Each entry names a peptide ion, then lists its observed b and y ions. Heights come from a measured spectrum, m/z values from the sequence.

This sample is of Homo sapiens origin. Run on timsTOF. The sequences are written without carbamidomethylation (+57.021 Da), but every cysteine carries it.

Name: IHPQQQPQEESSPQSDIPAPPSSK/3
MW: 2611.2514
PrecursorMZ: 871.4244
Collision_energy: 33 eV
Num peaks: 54
251.1503 4 b2
321.1768 7 y3
342.1898 12 y7^2
348.2030 5 b3
366.6930 6 b6^2
398.7318 7 y8^2
418.2296 13 y4
476.2616 5 b4
479.2487 14 b8^2
515.2824 85 y5
543.7700 15 b9^2
563.7906 7 y11^2
586.3195 8 y6
604.3202 4 b5
608.2913 8 b10^2
612.3170 53 y12^2
651.8073 12 b11^2
655.8329 13 y13^2
683.3723 100 y7
695.3233 28 b12^2
699.3490 8 y14^2
732.3787 38 b6
743.8497 9 b13^2
763.8703 6 y15^2
796.4564 23 y8
807.8790 5 b14^2
828.3916 7 y16^2
829.4315 5 b7
851.3950 6 b15^2
908.9084 22 b16^2
911.4833 10 y9
940.9473 17 y18^2
957.4901 6 b8
965.4505 65 b17^2
998.5153 19 y10
1004.9766 5 y19^2
1013.9769 9 b18^2
1049.4955 55 b19^2
1086.5327 10 b9
1098.0219 4 b20^2
1126.5739 4 y11
1133.0352 4 y21^2
1146.5482 3 b21^2
1181.5615 3 y22^2
1190.0642 4 b22^2
1215.5753 9 b10
1223.6266 21 y12
1233.5802 3 b23^2
1302.6073 5 b11
1310.6587 4 y13
1389.6393 16 b12
1397.6907 6 y14
1526.7333 3 y15
1655.7759 3 y16

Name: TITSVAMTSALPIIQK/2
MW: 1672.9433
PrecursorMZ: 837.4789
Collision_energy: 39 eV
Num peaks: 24
215.1390 24 b2
275.1714 23 y2
316.1867 46 b3
388.2554 21 y3
403.2187 16 b4
501.3395 13 y4
502.2871 19 b5
573.3243 23 b6
598.3923 100 y5
704.3647 14 b7
711.4763 26 y6
782.5134 8 y7
805.4124 18 b8
869.5455 30 y8
892.4445 11 b9
963.4816 13 b10
970.5931 33 y9
1076.5657 16 b11
1101.6337 14 y10
1172.6708 47 y11
1173.6184 24 b12
1271.7391 12 y12
1358.7712 10 y13
1459.8188 10 y14

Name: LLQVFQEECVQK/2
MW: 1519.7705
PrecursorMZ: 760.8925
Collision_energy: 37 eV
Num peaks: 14
355.2340 100 b3
454.3024 26 b4
534.2704 27 y4
601.3708 27 b5
663.3130 35 y5
792.3557 84 y6
858.4720 23 b7
920.4142 27 y7
987.5146 36 b8
1067.4827 51 y8
1166.5510 54 y9
1294.6096 59 y10
1374.6722 30 b11
1407.6937 87 y11

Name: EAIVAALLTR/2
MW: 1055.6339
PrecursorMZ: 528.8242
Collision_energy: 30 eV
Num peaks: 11
276.1666 10 y2
314.1711 11 b3
389.2507 16 y3
413.2395 8 b4
502.3347 28 y4
555.3137 11 b6
573.3719 20 y5
644.4090 100 y6
743.4774 43 y7
856.5615 27 y8
927.5986 10 y9

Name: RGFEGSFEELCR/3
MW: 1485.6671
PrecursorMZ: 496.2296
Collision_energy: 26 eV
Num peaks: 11
335.1496 44 y2
448.2337 86 y3
490.2408 55 b4
547.2623 100 b5
577.2762 43 y4
634.2944 39 b6
706.3188 43 y5
781.3628 35 b7
853.3873 56 y6
910.4053 38 b8
1039.4480 44 b9

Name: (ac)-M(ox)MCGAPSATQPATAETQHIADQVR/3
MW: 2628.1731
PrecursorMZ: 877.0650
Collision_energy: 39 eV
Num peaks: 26
321.0937 20 b2
402.2459 8 y3
419.7301 14 y7^2
481.1244 25 b3
538.1458 34 b4
588.3100 12 y5
609.1830 46 b5
634.3231 17 y11^2
684.8469 21 y12^2
701.3940 10 y6
768.8919 15 y14^2
793.2678 6 b7
832.9212 9 y15^2
883.4450 14 y16^2
918.9636 11 y17^2
962.4796 14 y18^2
966.5115 8 y8
1011.0060 100 y19^2
1046.5245 33 y20^2
1067.5592 9 y9
1075.0353 24 y21^2
1155.0505 15 y22^2
1196.6018 9 y10
1220.5708 16 y23^2
1267.6389 11 y11
1536.7765 18 y14

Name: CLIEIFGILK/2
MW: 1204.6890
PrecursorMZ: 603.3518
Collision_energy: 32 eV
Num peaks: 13
260.1969 38 y2
274.1220 58 b2
387.2061 59 b3
430.3024 62 y4
516.2487 71 b4
577.3708 100 y5
629.3327 33 b5
690.4549 82 y6
776.4011 31 b6
819.4975 69 y7
932.5815 48 y8
946.5067 38 b8
1045.6656 24 y9